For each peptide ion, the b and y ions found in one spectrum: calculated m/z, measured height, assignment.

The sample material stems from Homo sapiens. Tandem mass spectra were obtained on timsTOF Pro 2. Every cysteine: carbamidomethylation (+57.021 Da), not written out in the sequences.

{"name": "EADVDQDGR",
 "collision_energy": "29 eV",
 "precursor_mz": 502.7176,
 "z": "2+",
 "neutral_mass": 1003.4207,
 "peakList": [[232.14, 20, "y2"], [316.11, 20, "b3"], [347.17, 27, "y3"], [475.23, 30, "y4"], [530.21, 7, "b5"], [590.25, 100, "y5"], [689.32, 79, "y6"], [804.35, 49, "y7"], [875.39, 7, "y8"]]}

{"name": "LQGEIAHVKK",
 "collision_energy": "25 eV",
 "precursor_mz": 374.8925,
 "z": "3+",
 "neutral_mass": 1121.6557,
 "peakList": [[256.17, 67, "y4++"], [275.21, 56, "y2"], [291.69, 6, "y5++"], [348.23, 47, "y6++"], [374.28, 65, "y3"], [412.75, 54, "y7++"], [428.21, 31, "b4"], [441.26, 54, "y8++"], [505.29, 46, "y9++"], [511.34, 100, "y4"], [541.30, 40, "b5"], [582.37, 95, "y5"], [695.46, 60, "y6"], [824.50, 41, "y7"], [881.52, 15, "y8"]]}

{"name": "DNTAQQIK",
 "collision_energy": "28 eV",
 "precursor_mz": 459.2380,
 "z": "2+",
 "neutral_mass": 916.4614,
 "peakList": [[230.08, 51, "b2"], [260.20, 47, "y2"], [331.12, 35, "b3"], [388.26, 38, "y3"], [516.31, 34, "y4"], [587.35, 99, "y5"], [688.40, 100, "y6"], [802.44, 55, "y7"]]}